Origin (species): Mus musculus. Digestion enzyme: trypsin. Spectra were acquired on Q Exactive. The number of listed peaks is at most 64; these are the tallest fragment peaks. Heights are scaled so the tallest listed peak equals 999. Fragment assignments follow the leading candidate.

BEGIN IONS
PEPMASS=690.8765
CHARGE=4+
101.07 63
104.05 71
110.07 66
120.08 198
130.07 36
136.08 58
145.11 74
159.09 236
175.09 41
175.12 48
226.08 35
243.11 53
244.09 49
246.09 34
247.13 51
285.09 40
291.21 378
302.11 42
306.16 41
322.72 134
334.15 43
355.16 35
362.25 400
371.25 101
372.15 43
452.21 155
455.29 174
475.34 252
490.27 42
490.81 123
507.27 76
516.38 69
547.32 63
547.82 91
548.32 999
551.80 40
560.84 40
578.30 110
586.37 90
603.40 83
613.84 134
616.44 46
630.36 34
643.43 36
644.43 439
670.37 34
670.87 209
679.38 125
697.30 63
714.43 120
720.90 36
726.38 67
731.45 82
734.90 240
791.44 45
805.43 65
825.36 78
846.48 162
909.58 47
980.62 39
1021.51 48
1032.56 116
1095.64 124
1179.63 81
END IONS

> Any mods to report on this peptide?
Yes, the peptide carries an iTRAQ 4-plex tag on the N-terminus, an iTRAQ 4-plex tag on K1 and an iTRAQ 4-plex tag on K20.

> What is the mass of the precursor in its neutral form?
Neutral mass: 2759.477 Da; formula: (m/z − 1.00728) × 4.

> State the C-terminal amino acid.
K, that is, lysine.

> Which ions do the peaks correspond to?
291.21 [y1 +K(+144.10)] | 362.25 [y2 +A] | 475.34 [y3 +L] | 603.40 [y4 +Q] | 731.45 [y5 +Q] | 846.48 [y6 +D] | 1032.56 [y7 +W] | 1179.63 [y8 +F] | 516.38 [b2 +(+144.10)-K(+144.10)V] | 644.43 [b3 +Q] | 322.72 [b3++] | 371.25 [b4++ +P] | 909.58 [b6 +PA] | 455.29 [b6++] | 980.62 [b7 +A] | 490.81 [b7++] | 1095.64 [b8 +D] | 548.32 [b8++] | 613.84 [b9++ +M] | 670.87 [b10++ +N] | 734.90 [b11++ +Q] | 791.44 [b12++ +L] | 586.37 [y4-NH3] | 714.43 [y5-NH3] | 726.38 [b11-NH3++] | 616.44 [a3] | 243.11 [internal-NQ] | 244.09 [internal-DQ] | 246.09 [internal-MN] | 302.11 [internal-WD] | 306.16 [internal-FW-CO] | 334.15 [internal-FW] | 355.16 [internal-PAAD] | 372.15 [internal-DQQ] | 452.21 [internal-PPAAD] | 101.07 [imm. Q] | 104.05 [imm. M] | 120.08 [imm. F] | 159.09 [imm. W] | 145.11 [whole tag]

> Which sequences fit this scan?
(+144.10)-K(+144.10)VQPPAADMNQLFWDQQLAK(+144.10), high

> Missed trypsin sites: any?
Total missed: 1 (after K1).